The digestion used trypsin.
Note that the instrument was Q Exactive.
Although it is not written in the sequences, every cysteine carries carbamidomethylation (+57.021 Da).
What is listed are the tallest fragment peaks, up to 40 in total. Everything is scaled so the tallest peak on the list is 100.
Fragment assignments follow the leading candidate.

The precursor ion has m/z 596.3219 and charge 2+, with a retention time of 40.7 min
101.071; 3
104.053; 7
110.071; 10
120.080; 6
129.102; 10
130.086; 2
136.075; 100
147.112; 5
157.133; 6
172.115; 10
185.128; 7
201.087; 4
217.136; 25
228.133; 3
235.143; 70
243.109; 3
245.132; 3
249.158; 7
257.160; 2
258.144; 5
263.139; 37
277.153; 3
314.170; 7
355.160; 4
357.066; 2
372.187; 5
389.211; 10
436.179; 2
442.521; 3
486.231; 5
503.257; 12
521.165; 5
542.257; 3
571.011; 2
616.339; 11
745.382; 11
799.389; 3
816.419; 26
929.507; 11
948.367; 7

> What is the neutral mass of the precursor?
The value is 1190.629 Da, the product of (m/z − 1.00728) and 2.

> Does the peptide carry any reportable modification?
No reportable modification.

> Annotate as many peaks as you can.
y1 +K 147.112, y3 +NQ 389.211, y4 +N 503.257, y5 +L 616.339, y6 +E 745.382, y7 +A 816.419, y8 +I 929.507, b2 +VY 263.139, y1-18 129.102, y1-17 130.086, y2-18 257.160, y2-17 258.144, y3-17 372.187, y4-17 486.231, y7-17 799.389, a2 235.143, internal IA-28 157.133, internal IA 185.128, internal AE 201.087, internal LN 228.133, internal NQ 243.109, internal YI-28 249.158, internal YI 277.153, internal IAE 314.170, imm(Q) 101.071, imm(Y) 136.075

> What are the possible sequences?
VYIAELNNQK, 0.99

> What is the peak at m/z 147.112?
The annotation at m/z 147.112 is y1, which stands for the last residue (K), charge 1+.